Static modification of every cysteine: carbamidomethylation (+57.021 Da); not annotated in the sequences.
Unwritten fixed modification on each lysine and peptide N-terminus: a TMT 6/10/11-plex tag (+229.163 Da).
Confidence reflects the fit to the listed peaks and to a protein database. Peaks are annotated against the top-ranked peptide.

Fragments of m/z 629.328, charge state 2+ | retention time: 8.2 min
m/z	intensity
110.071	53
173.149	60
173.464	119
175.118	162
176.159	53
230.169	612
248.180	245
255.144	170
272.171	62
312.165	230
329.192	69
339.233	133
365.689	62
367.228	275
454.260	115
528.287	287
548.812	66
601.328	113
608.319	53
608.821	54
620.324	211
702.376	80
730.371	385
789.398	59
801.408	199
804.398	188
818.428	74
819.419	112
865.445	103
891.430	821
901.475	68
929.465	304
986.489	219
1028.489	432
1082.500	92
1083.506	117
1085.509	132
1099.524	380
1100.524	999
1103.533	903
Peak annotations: 175.118 y1 +R; 272.171 y2 +P; 329.192 y3 +G; 528.287 y5 +AQ; 804.398 y7 +FE; 891.430 y8 +S; 367.228 b1 +H; 454.260 b2 +S; 601.328 b3 +F; 730.371 b4 +E; 365.689 b4^2; 801.408 b5 +A; 929.465 b6 +Q; 986.489 b7 +G; 255.144 y2-NH3; 312.165 y3-NH3; 339.233 a1; 702.376 a4; 901.475 a6; 620.324 precursor-H2O^2; 110.071 immonium H; 230.169 intact tag
Shortlist:
1. HSFEAQGPR (firm)
Mods: only the fixed ones; Calculated monoisotopic mass: 1256.6465 Da; Share of listed intensity explained: 54%; Bond coverage: 8 of 8; Protein: Uncharacterized protein (CTHT_0063550, G0SEF4); Position in protein: 208-216; Precursor neutral mass: 1256.641 Da

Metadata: In terms of species, the sample is from Thermochaetoides thermophila. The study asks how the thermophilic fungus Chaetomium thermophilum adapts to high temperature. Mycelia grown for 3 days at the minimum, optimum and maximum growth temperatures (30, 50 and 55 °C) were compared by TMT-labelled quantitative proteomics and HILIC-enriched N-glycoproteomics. Conditions of this sample: strain: CGMCC 3.17990; material: mycelium; medium: CCM medium; time: 3 days growth; temperature: 30, 50 and 55 °C mixed in one TMT set; fraction: 16. Enzyme: trypsin. Fragmentation was carried out by HCD, with Q Exactive Plus as the instrument.